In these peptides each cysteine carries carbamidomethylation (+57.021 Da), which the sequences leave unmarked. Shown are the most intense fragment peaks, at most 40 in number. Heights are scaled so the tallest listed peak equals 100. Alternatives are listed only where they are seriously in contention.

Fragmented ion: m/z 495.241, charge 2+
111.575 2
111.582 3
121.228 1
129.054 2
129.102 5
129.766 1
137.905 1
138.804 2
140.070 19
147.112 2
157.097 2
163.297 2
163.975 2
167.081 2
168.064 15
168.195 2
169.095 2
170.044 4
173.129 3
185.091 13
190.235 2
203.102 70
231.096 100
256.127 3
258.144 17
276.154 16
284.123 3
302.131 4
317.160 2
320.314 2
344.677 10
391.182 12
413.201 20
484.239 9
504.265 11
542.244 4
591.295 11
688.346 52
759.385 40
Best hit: TEAPSIDEK
Confidence: 0.99
Modified residues: none
Monoisotopic mass: 988.4713 Da
Taxon: Homo sapiens
Observed mass: 988.467 Da
Peak identities: [(147.112, "y1"), (276.154, "y2"), (391.182, "y3"), (504.265, "y4"), (591.295, "y5"), (688.346, "y6"), (344.677, "y6^2+"), (759.385, "y7"), (231.096, "b2"), (302.131, "b3"), (129.102, "y1-18"), (258.144, "y2-18"), (284.123, "b3-18"), (203.102, "a2"), (157.097, "int. PS-28"), (167.081, "int. PS-18"), (169.095, "int. AP"), (185.091, "int. PS"), (256.127, "int. APS"), (413.201, "int. PSID"), (542.244, "int. PSIDE")]

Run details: The specimen is from Homo sapiens. Fragmentation mode: HCD.